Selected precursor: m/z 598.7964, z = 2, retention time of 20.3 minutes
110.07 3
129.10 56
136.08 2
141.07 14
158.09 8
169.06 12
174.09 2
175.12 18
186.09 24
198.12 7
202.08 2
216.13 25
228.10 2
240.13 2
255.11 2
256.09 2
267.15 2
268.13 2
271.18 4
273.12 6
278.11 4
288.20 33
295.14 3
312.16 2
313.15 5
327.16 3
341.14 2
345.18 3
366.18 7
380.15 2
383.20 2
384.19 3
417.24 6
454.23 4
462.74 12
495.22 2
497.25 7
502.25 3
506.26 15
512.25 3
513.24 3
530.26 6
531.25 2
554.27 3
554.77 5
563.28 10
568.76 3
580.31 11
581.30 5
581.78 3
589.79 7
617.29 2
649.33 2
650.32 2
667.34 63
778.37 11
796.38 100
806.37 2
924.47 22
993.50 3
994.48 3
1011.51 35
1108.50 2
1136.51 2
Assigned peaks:
mz,ion
136.08,Imm-Y
158.09,a2
169.06,b2-NH3
174.09,int NS-CO
175.12,y1
186.09,b2
198.12,int SK-H2O
202.08,int NS
216.13,int SK
255.11,b3-H2O
256.09,b3-NH3
271.18,y2-NH3
273.12,b3
288.20,y2
327.16,int SKE-H2O
345.18,int SKE
380.15,int ESY
383.20,b4-H2O
384.19,b4-NH3
417.24,y3
454.23,y7-NH3++
462.74,y7++
497.25,y8-H2O++
506.26,y8++
512.25,b5-H2O
530.26,b5
554.27,y9-H2O++
554.77,y9-NH3++
563.28,y9++
580.31,y4
589.79,prec-H2O++
617.29,b6
649.33,y5-H2O
650.32,y5-NH3
667.34,y5
778.37,y6-H2O
796.38,y6
924.47,y7
993.50,y8-H2O
994.48,y8-NH3
1011.51,y8
Proposed sequence: ANSKESYELR
Estimated confidence: almost certain, 99%
Modified residues: none
Theoretical neutral mass: 1195.5833 Da
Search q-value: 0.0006
Source protein: Large ribosomal subunit protein eL22 (RPL22, P35268)
Location: 104-113
Termini: one end was not made by the enzyme

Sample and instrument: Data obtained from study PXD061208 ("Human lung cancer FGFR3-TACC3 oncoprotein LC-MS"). The specimen is from Homo sapiens. The sample: strain: A549; material: cell lysate immunoprecipitate; genotype: FGFR3 overexpression; extract: anti-FLAG immunoprecipitation. Enzyme used for proteolysis: trypsin. Tandem mass spectra were obtained on Orbitrap Exploris 480 by means of HCD fragmentation.